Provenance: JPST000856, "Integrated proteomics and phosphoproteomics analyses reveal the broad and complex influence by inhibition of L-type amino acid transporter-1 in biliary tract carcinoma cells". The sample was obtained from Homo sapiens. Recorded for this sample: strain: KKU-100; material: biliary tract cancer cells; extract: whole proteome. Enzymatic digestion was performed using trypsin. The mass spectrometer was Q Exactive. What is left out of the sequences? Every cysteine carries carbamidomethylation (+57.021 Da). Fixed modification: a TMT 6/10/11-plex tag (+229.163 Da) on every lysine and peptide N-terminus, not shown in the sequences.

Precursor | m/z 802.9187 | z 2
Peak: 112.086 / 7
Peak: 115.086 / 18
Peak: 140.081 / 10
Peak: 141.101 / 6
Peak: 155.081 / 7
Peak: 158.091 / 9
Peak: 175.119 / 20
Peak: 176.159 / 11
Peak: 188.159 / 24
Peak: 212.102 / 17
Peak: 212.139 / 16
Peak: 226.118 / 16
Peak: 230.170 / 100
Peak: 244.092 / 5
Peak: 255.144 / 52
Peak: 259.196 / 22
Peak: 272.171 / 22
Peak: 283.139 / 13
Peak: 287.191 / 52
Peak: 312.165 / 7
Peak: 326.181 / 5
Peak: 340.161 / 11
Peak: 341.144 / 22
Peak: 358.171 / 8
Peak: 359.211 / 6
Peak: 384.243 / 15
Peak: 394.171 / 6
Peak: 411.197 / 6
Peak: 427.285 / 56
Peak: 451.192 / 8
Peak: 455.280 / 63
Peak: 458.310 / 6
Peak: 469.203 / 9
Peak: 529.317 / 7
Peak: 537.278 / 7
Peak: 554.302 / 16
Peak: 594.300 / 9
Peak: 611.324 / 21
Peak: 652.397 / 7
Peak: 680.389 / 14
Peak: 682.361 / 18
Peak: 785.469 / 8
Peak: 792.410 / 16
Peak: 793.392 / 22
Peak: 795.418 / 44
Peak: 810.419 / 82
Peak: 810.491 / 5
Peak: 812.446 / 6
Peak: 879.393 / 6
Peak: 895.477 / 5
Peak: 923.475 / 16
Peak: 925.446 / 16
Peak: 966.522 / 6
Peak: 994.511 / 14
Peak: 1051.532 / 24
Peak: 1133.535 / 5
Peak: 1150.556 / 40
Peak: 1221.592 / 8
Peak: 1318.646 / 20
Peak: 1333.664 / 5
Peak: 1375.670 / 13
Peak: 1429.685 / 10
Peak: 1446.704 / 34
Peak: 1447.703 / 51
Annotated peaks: 175.12 -> y1 +R; 272.17 -> y2 +P; 554.30 -> y6; 611.32 -> y7 +G; 682.36 -> y8 +A; 810.42 -> y9 +Q; 925.45 -> y10 +D; 1150.56 -> y12 +PQ; 1221.59 -> y13 +A; 1318.65 -> y14 +P; 287.19 -> b1 +G; 384.24 -> b2 +P; 455.28 -> b3 +A; 680.39 -> b5 +PQ; 795.42 -> b6 +D; 923.48 -> b7 +Q; 994.51 -> b8 +A; 1051.53 -> b9 +G; 1333.66 -> b13; 158.09 -> y1-NH3; 255.14 -> y2-NH3; 326.18 -> y3-NH3; 537.28 -> y6-NH3; 594.30 -> y7-NH3; 793.39 -> y9-NH3; 1133.54 -> y12-NH3; 259.20 -> a1; 427.29 -> a3; 652.40 -> a5; 895.48 -> a7; 966.52 -> a8; 155.08 -> internal GP; 212.10 -> internal GPG; 226.12 -> internal PQ; 244.09 -> internal QD; 283.14 -> internal AGPG; 341.14 -> internal PQD; 469.20 -> internal PQDQ; 112.09 -> imm(R-NH3); 230.17 -> cleaved tag
Potential peptides: {"GPAPQDQAGPGGAPR": "99%"}
PTMs: only the fixed ones
Molecular formula: C65[13C]4H110N21[15N]O22
Calculated mass: 1603.8270 Da
Error: -2.6 ppm
Intensity explained: 75%
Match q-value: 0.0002
Residues whose order the peaks leave open: P4-Q5, P10-A13